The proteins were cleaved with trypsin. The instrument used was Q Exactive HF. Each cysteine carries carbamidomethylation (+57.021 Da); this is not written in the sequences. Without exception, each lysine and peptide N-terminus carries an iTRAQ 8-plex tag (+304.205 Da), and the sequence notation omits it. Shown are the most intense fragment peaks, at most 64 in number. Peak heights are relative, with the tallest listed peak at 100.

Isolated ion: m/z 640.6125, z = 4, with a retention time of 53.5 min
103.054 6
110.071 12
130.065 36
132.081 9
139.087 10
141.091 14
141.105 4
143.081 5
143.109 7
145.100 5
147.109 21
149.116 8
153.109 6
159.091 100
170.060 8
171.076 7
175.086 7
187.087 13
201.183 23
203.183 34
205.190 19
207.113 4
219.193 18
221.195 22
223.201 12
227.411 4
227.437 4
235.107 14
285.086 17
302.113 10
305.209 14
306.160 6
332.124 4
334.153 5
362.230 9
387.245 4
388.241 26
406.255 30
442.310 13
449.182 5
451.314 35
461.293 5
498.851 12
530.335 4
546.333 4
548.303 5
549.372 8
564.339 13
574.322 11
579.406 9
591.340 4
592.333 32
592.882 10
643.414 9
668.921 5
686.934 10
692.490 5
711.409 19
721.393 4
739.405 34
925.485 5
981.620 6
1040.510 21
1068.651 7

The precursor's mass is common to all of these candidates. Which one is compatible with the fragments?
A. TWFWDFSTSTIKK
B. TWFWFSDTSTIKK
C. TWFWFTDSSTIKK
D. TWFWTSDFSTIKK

It is A, TWFWDFSTSTIKK.

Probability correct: 0.99
Fragment ions: 159.091 [immonium W], 207.113 [int(FS-CO)], 235.107 [int(FS)], 302.113 [int(WD)], 305.209 [intact tag], 306.160 [int(WF-CO)], 334.153 [int(WF)], 406.255 [b1], 442.310 [y2^2], 449.182 [int(FWD)], 451.314 [y1], 498.851 [y3^2], 549.372 [y4^2], 564.339 [a2], 574.322 [b2-H2O], 592.333 [b2], 592.882 [y5^2], 643.414 [y6^2], 686.934 [y7^2], 711.409 [a3], 721.393 [b3-H2O], 739.405 [b3], 925.485 [b4], 1040.510 [b5]